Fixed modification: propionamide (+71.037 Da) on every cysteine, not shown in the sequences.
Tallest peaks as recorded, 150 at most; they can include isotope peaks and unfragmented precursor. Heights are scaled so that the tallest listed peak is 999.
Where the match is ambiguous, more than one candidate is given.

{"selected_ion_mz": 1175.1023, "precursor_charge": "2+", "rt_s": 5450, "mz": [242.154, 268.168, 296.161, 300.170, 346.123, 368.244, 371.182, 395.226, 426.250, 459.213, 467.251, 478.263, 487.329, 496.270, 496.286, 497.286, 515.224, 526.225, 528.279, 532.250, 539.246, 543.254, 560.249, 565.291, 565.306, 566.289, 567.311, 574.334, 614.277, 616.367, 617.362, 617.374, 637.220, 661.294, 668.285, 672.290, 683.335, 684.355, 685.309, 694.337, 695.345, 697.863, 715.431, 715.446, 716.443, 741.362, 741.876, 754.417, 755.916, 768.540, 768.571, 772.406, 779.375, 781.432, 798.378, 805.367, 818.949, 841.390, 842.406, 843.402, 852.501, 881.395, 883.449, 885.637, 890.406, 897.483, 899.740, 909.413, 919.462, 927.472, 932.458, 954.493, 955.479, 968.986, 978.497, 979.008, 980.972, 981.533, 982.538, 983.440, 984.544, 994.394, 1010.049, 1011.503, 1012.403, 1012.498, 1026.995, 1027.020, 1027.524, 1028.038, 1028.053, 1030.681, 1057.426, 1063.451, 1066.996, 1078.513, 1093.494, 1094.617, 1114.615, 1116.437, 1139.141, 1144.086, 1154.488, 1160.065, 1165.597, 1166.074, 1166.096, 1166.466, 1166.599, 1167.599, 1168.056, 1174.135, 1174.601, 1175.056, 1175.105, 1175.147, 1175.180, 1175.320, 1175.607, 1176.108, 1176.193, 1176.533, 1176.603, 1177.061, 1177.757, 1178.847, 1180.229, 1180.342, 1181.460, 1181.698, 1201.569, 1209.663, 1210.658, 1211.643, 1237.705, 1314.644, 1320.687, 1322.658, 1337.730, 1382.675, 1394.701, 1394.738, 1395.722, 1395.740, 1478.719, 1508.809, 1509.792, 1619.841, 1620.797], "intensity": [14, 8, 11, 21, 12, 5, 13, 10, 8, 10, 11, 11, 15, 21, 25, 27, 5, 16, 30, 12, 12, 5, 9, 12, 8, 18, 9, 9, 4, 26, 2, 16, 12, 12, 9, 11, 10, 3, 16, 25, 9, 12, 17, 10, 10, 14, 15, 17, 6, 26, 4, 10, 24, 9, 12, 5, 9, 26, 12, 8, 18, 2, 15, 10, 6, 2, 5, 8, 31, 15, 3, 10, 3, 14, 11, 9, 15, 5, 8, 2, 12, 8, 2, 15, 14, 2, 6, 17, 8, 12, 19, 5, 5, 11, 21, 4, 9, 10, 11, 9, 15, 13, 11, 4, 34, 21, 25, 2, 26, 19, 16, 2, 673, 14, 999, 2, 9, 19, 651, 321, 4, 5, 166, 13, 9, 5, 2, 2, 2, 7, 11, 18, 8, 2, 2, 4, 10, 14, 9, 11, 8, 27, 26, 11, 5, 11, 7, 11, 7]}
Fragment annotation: no assignments
Top hit: no confident match
Measured neutral mass: 2348.190 Da

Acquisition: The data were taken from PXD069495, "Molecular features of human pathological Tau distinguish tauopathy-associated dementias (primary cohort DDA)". Species of origin: Homo sapiens. Recorded for this sample: material: cerebral cortex; clinical group: chronic traumatic encephalopathy; extract: sarkosyl-insoluble fraction. The sample was digested using trypsin. The experiment used timsTOF Pro as its mass spectrometer.